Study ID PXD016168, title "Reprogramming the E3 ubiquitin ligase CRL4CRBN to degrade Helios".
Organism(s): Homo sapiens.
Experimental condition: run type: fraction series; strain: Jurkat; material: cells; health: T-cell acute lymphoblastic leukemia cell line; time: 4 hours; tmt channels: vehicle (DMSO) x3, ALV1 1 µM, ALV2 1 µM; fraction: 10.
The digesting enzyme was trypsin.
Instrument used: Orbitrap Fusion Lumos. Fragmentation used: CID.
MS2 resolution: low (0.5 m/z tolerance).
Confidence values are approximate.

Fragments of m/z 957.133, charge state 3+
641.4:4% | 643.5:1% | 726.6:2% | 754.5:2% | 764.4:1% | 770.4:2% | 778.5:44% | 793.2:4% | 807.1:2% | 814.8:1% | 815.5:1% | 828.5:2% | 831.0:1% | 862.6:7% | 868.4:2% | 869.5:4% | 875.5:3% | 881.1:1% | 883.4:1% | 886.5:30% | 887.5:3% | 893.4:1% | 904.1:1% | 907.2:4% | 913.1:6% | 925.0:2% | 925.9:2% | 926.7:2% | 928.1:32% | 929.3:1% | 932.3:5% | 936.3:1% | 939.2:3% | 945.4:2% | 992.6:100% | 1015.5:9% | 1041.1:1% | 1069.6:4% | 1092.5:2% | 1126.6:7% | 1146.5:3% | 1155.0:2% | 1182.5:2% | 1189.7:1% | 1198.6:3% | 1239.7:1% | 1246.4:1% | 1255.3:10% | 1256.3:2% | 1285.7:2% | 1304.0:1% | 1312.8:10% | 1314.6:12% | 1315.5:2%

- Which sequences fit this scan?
  [+229.1629]-LQAALDDEEAGGRPAMEPGNGSLDLGG
How sure: almost certain, 99%

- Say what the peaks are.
  992.6  b17++
778.5  b13++
928.1  b16++
886.5  y10
1314.6  y14
1312.8  b24++
1255.3  b23++ or y26-H2O++
1015.5  y11
862.6  b15++
1126.6  b20++
1069.6  b19++
869.5  y10-NH3
793.2  y17++
1198.6  b22++
887.5  y10 isotope
1146.5  y12
726.6  b5
1155.0  b21++
1285.7  b10
1315.5  y14 isotope

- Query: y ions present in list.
  y10, y11, y12, y14 and y17.

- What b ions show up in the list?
  b5, b10, b13, b15, b16, b17, b19, b20, b21, b22 and b24.

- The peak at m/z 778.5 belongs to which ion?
  Ion b13++ is the peak at m/z 778.5: the first 13 residues (LQAALDDEEAGGR), charge 2+.

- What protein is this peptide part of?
  Heterogeneous nuclear ribonucleoprotein U (HNRNPU, Q00839), residues 38 to 64.